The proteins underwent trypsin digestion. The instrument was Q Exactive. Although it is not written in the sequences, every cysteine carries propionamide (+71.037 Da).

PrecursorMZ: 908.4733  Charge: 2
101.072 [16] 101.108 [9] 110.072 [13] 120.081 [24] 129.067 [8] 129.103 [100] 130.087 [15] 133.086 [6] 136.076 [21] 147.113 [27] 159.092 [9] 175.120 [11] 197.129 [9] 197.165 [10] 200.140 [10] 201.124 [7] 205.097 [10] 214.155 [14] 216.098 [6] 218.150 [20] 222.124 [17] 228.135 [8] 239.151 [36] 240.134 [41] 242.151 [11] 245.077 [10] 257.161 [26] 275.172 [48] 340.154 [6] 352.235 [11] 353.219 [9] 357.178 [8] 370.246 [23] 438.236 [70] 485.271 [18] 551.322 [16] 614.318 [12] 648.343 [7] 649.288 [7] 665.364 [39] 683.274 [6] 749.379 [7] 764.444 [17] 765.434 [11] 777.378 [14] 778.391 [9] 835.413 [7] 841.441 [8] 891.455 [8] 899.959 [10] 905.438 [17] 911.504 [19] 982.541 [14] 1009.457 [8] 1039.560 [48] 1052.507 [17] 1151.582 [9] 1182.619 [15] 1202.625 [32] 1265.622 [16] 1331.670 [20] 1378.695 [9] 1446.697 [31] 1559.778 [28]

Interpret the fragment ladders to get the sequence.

The 2+ precursor at m/z 908.4733 corresponds to a neutral mass of 1814.932 Da.

Reading from the C-terminal end, the y series starts at water plus a proton (19.018):
y1 147.113: +128.095 = K
y2 218.150: +71.037 = A
y3 275.172: +57.022 = G
y4 438.236: +163.064 = Y
y5 551.322: +113.086 = L/I
y6 665.364: +114.042 = N
y8 911.504: +246.140 = a gap, perhaps F + V
y9 982.541: +71.037 = A
y10 1039.560: +57.019 = G
y11 1202.625: +163.065 = Y
y12 1331.670: +129.045 = E
y13 1446.697: +115.027 = D
y14 1559.778: +113.081 = L/I
The gap from the last y ion to the whole peptide (MH+) is 256.16, which corresponds to a gap, perhaps K + Q

b ladder, read from the N-terminal end, beginning with a proton (1.007):
b2 257.161: +256.154 = a gap, perhaps K + Q
b3 370.246: +113.085 = L/I
b4 485.271: +115.025 = D
b5 614.318: +129.047 = E
b6 777.378: +163.060 = Y
b? 905.438: +128.060 = a gap, perhaps Q, or A + G
b? 1052.507: +147.069 = F
b? 1151.582: +99.075 = V
b? 1265.622: +114.040 = N
b? 1378.695: +113.073 = L/I

Result: <gap 256.154>LDEYGAFVNLYGAK, incomplete where a mass is shown. Each L may be isoleucine.

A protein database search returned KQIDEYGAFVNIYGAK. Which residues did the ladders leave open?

256.154: KQ, 256.154 by calculation
Total: 1814.920 Da calculated, 1814.932 Da from the precursor.

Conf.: 0.99
Fragment matches: 101.072 -> imm. Q, 101.108 -> a1, 120.081 -> imm. F, 129.067 -> int GA, 129.103 -> y1-H2O, 130.087 -> y1-NH3, 136.076 -> imm. Y, 147.113 -> y1, 200.140 -> y2-H2O, 201.124 -> y2-NH3, 214.155 -> int QI-CO, 218.150 -> y2, 228.135 -> int NI, 239.151 -> b2-H2O, 240.134 -> b2-NH3, 242.151 -> int QI, 245.077 -> int DE, 257.161 -> b2, 275.172 -> y3, 352.235 -> b3-H2O, 353.219 -> b3-NH3, 357.178 -> int QID, 370.246 -> b3, 438.236 -> y4, 485.271 -> b4, 551.322 -> y5, 614.318 -> b5, 648.343 -> y6-NH3, 665.364 -> y6, 777.378 -> b6, 835.413 -> b15++, 899.959 -> parent-NH3++, 905.438 -> b8, 911.504 -> y8, 982.541 -> y9, 1039.560 -> y10, 1052.507 -> b9, 1151.582 -> b10, 1202.625 -> y11, 1265.622 -> b11, 1331.670 -> y12, 1378.695 -> b12, 1446.697 -> y13, 1559.778 -> y14